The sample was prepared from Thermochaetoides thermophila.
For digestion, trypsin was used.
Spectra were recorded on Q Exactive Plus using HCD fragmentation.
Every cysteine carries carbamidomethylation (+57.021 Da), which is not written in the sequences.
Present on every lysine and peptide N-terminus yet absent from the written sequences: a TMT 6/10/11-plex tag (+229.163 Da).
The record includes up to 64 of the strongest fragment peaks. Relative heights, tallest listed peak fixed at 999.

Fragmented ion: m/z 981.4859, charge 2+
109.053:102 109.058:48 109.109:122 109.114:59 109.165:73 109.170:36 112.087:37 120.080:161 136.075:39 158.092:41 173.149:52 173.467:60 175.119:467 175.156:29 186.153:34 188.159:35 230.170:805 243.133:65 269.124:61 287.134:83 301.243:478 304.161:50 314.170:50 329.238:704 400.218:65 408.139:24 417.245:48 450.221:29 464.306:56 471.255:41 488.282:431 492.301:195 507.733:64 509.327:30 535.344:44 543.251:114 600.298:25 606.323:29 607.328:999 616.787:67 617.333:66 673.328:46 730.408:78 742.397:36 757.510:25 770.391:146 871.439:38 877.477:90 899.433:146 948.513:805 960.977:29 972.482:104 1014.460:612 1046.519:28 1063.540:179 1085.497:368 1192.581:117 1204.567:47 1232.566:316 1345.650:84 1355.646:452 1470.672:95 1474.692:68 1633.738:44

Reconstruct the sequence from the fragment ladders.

The neutral mass is 1960.957 Da for the 2+ precursor at m/z 981.4859.

y ions in order from the C-terminus, measured from water plus a proton (19.018):
y1 175.119: +156.101 = R
y2 304.161: +129.042 = E
y3 417.245: +113.084 = L/I
y4 488.282: +71.037 = A
y6 730.408: +242.126 = a gap that may be E + L/I (this step gives no order)
y7 877.477: +147.069 = F
y8 948.513: +71.036 = A
y9 1063.540: +115.027 = D
y10 1192.581: +129.041 = E
y11 1355.646: +163.065 = Y
y12 1470.672: +115.026 = D
y13 1633.738: +163.066 = Y
From the last y ion to the whole peptide (MH+): 328.23 = V with the terminal +229.16

b ladder, starting at 1.007 for a proton, read from the N-terminus:
b1 329.238: +328.231 = V with the terminal +229.16
b2 492.301: +163.063 = Y
b3 607.328: +115.027 = D
b4 770.391: +163.063 = Y
b5 899.433: +129.042 = E
b6 1014.460: +115.027 = D
b7 1085.497: +71.037 = A
b8 1232.566: +147.069 = F
b9 1345.650: +113.084 = L/I
b10 1474.692: +129.042 = E

The matched sequence, VYDYEDAFIEALER, has a theoretical mass of 1960.962 Da. Telling L from I takes more than these masses.

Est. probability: 99%
Peak annotations: imm. R-NH3 112.087 | imm. F 120.080 | imm. Y 136.075 | y1-NH3 158.092 | y1 175.119 | intact tag 230.170 | int(IE) 243.133 | y2-NH3 287.134 | a1 301.243 | y2 304.161 | int(IEA) 314.170 | b1 329.238 | y3-NH3 400.218 | int(DYE) 408.139 | y3 417.245 | a2 464.306 | y4-NH3 471.255 | y4 488.282 | b2 492.301 | y5-NH3 600.298 | b3 607.328 | y6 730.408 | a4 742.397 | b4 770.391 | a5 871.439 | y7 877.477 | b5 899.433 | y8 948.513 | p-H2O++ 972.482 | b6 1014.460 | y9-NH3 1046.519 | y9 1063.540 | b7 1085.497 | y10 1192.581 | a8 1204.567 | b8 1232.566 | b9 1345.650 | y11 1355.646 | y12 1470.672 | b10 1474.692 | y13 1633.738